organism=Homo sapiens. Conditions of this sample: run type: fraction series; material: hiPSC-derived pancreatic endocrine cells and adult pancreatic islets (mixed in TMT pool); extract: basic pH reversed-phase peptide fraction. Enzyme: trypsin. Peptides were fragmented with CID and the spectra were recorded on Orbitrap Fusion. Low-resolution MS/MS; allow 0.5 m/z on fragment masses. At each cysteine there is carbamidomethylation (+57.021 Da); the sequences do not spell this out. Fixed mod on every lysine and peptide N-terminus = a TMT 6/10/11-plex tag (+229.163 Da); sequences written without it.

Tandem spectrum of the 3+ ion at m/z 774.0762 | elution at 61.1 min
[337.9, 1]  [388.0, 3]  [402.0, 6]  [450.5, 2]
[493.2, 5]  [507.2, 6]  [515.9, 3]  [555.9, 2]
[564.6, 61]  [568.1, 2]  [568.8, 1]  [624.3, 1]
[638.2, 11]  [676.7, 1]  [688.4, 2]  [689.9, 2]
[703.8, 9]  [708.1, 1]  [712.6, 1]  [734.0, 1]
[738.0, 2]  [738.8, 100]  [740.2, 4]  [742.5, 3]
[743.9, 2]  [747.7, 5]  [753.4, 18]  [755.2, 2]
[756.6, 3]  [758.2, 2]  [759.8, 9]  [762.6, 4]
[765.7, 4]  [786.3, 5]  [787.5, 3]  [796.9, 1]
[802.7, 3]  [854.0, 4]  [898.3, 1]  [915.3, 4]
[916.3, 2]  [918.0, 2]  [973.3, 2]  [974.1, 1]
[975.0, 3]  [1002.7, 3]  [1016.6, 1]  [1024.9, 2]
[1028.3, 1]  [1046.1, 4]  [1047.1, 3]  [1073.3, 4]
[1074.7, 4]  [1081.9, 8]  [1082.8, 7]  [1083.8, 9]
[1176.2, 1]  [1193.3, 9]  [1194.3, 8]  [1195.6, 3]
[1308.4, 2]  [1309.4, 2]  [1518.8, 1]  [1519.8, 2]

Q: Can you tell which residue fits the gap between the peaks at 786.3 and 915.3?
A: The observed gap, 129.0, agrees with the residue mass of glutamate (E), 129.0.

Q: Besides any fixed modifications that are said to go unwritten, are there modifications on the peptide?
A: No, nothing to report.

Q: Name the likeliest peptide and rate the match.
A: SKQPLDFMEGNQNTPR
Match probability: 0.99

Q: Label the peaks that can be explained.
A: 564.6 [b6++]; 638.2 [b7++]; 703.8 [b8++]; 759.8 [y13++]; 786.3 [y7]; 915.3 [y8]; 916.3 [y8 13C]; 1024.9 [b14++]; 1073.3 [b15++]; 1193.3 [y10]; 1194.3 [y10 13C]; 1308.4 [y11]; 1309.4 [y11 13C]

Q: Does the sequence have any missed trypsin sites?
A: Cleavage was missed after K2, for a total of 1.

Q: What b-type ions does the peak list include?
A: b6, b7, b8, b14 and b15.

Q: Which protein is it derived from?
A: Inactive phospholipase C-like protein 1 (PLCL1, Q15111), residues 225 to 240.

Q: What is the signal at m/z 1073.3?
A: The m/z 1073.3 peak is b15++, meaning the first 15 residues (SKQPLDFMEGNQNTP), charge 2+.